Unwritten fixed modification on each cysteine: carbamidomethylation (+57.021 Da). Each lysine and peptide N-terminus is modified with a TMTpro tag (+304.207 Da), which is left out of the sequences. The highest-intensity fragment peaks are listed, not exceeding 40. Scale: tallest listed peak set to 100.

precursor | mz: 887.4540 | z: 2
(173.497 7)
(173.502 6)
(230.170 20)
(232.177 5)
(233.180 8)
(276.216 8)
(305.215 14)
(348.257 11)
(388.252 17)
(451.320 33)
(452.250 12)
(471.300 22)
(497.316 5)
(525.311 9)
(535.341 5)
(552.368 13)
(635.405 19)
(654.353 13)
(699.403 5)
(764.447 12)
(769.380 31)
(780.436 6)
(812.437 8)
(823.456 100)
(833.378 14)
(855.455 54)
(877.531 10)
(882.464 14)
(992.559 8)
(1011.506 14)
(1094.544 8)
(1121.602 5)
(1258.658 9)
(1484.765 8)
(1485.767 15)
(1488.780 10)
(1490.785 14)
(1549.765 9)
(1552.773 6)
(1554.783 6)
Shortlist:
  M[Oxidation]HEDIEM[Oxidation]TK (fairly confident)
Mods: oxidation on M1 and oxidation on M7
Molecular formula: C62[13C]14H126N14[15N]4O25S2
Theoretical neutral mass: 1772.8934 Da
Precursor error: +0.0 ppm
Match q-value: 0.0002
Labelled peaks:
(173.497 7) (unassigned)
(173.502 6) (unassigned)
(230.170 20) (unassigned)
(232.177 5) (unassigned)
(233.180 8) (unassigned)
(276.216 8) (unassigned)
(305.215 14) (whole tag)
(348.257 11) (unassigned)
(388.252 17) (unassigned)
(451.320 33) (y1+)
(452.250 12) (b1+)
(471.300 22) (unassigned)
(497.316 5) (unassigned)
(525.311 9) (b2-CH4SO+)
(535.341 5) (y2-NH3+)
(552.368 13) (y2+)
(635.405 19) (y3-CH4SO+)
(654.353 13) (b3-CH4SO+)
(699.403 5) (y3+)
(764.447 12) (y4-CH4SO+)
(769.380 31) (b4-CH4SO+)
(780.436 6) (unassigned)
(812.437 8) (unassigned)
(823.456 100) (unassigned)
(833.378 14) (b4+)
(855.455 54) (parent-CH4SO++)
(877.531 10) (y5-CH4SO+)
(882.464 14) (b5-CH4SO+)
(992.559 8) (y6-CH4SO+)
(1011.506 14) (b6-CH4SO+)
(1094.544 8) (unassigned)
(1121.602 5) (y7-CH4SO+)
(1258.658 9) (y8-CH4SO+)
(1484.765 8) (unassigned)
(1485.767 15) (unassigned)
(1488.780 10) (unassigned)
(1490.785 14) (unassigned)
(1549.765 9) (unassigned)
(1552.773 6) (unassigned)
(1554.783 6) (unassigned)

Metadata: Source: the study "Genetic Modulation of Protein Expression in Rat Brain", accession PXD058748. Source species: Rattus norvegicus. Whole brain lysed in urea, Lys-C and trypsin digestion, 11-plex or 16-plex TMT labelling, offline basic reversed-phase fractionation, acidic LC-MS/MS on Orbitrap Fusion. Sample conditions: material: whole brain. Protein cleavage by trypsin. Instrument = Orbitrap Fusion; fragmentation = HCD.